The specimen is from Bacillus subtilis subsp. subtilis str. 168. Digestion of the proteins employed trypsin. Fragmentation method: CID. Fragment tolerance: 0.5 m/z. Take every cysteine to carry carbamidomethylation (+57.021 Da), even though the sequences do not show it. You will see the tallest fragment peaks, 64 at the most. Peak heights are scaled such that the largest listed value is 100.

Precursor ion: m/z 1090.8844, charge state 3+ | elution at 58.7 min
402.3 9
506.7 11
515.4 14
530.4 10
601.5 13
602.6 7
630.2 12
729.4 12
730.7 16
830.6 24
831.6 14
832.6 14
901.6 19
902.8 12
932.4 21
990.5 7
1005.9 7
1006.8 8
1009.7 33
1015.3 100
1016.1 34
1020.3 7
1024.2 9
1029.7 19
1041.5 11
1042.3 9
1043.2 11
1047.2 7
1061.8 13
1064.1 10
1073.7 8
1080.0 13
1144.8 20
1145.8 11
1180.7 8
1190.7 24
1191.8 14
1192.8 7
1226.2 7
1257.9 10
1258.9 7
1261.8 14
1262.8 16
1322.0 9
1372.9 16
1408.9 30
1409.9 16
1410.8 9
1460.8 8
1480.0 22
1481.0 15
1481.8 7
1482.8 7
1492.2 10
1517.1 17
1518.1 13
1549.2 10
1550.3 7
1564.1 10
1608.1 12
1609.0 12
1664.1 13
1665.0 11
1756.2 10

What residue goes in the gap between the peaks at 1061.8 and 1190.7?
For a gap of 128.9, the match is glutamate (E), with residue mass 129.0.

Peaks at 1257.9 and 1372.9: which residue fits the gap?
Observed 115.0, residue mass 115.0, matched to aspartate (D).

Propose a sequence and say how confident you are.
LDLASYRELEAFAQFGSDLDQATQAKLNR (confident)

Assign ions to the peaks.
402.3 (y3+) | 515.4 (y9++) | 530.4 (y4+) | 601.5 (y5+) | 602.6 (y5+ iso1) | 730.7 (y13++) | 830.6 (y7+) | 831.6 (y7+ iso1) | 832.6 (y15++) | 901.6 (y8+) | 902.8 (y8+ iso1) | 932.4 (y17++) | 1005.9 (y18++) | 1015.3 (y27+++) | 1029.7 (y9+) | 1041.5 (y19++) | 1061.8 (b9+) | 1064.1 (b19++) | 1144.8 (y10+) | 1145.8 (y10+ iso1) | 1190.7 (b10+) | 1191.8 (b10+ iso1) | 1257.9 (y11+) | 1258.9 (y11+ iso1) | 1261.8 (b11+) | 1262.8 (b23-H2O++) | 1372.9 (y12+) | 1408.9 (b12+) | 1409.9 (b12+ iso1) | 1480.0 (b13+) | 1481.0 (b13+ iso1) | 1492.2 (b27++) | 1549.2 (b28++) | 1608.1 (b14+) | 1609.0 (b14+ iso1) | 1664.1 (y15+) | 1665.0 (y15+ iso1)